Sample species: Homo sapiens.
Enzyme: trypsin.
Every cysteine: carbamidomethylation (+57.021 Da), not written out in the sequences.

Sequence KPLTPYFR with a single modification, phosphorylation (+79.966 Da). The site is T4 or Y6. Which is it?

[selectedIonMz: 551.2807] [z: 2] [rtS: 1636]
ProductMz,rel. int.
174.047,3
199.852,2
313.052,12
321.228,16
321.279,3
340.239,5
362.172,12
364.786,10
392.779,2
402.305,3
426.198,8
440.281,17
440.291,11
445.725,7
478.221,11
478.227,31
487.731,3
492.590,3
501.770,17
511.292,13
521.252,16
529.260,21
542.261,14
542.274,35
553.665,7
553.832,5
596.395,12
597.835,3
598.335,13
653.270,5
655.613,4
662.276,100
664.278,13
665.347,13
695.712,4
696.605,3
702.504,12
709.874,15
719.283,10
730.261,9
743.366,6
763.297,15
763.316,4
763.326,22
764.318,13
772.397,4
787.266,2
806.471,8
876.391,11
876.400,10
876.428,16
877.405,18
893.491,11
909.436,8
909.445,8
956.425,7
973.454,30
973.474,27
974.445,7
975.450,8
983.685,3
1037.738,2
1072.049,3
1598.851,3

site: Y6 | peptide: KPLTPY(ph)FR. Checked against b4 at 440.291 and y4 at 662.276: Y6 fits, no fit for T4.

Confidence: good, 95%
Peaks accounted for:
- y4, 662.28
- prec-H2O²⁺, 542.27
- y7-H2O²⁺, 478.23
- y7, 973.45
- b3-H2O, 321.23
- b4, 440.29
- y6, 876.40
- y7-NH3, 956.43
- y5, 763.32